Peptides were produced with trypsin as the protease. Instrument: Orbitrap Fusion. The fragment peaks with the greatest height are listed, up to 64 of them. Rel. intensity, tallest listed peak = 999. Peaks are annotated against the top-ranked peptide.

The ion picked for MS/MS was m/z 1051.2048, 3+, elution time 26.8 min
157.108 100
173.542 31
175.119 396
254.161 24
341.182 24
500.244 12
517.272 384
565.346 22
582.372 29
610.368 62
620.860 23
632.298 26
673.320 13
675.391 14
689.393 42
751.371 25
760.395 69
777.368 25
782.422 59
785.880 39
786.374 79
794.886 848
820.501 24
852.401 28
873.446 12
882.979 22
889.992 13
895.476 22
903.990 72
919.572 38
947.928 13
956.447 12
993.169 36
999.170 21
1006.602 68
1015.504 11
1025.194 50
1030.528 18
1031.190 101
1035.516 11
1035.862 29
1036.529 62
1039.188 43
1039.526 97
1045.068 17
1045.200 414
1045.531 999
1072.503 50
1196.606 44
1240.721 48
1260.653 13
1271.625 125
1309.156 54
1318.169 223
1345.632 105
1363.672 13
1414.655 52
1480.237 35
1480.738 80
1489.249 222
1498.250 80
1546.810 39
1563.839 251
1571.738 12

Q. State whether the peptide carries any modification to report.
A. None.

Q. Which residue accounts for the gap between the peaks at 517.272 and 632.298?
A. The gap amounts to 115.026; the matching residue is aspartate (D) at residue mass 115.027.

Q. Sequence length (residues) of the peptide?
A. The peptide has 29 residues.

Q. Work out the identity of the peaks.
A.
* 175.119 = y1
* 517.272 = y4
* 632.298 = y5
* 760.395 = y6
* 1345.632 = y12
* 673.320 = y12²⁺
* 751.371 = y13²⁺
* 794.886 = y14²⁺
* 852.401 = y15²⁺
* 956.447 = y17²⁺
* 1271.625 = y23²⁺
* 1363.672 = y25²⁺
* 1498.250 = y28²⁺
* 999.170 = y28³⁺
* 254.161 = b2
* 610.368 = b6
* 820.501 = b8
* 919.572 = b9
* 1006.602 = b10
* 1240.721 = b12
* 620.860 = b12²⁺
* 689.393 = b13²⁺
* 1563.839 = b15
* 782.422 = b15²⁺
* 903.990 = b17²⁺
* 1196.606 = b23²⁺
* 1260.653 = b24²⁺
* 1318.169 = b25²⁺
* 1489.249 = b28²⁺
* 157.108 = y1-H2O
* 500.244 = y4-NH3
* 1571.738 = y14-NH3
* 785.880 = y14-H2O²⁺
* 786.374 = y14-NH3²⁺
* 947.928 = y17-NH3²⁺
* 1546.810 = b15-NH3
* 895.476 = b17-NH3²⁺
* 1309.156 = b25-H2O²⁺
* 1480.237 = b28-H2O²⁺
* 1480.738 = b28-NH3²⁺
* 582.372 = a6
* 1045.200 = p-H2O³⁺
* 1045.531 = p-NH3³⁺
* 341.182 = int. PTAA

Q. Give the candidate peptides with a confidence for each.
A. RPTAAIPIVSPHHADSRPANSSEKDNIDR [99%]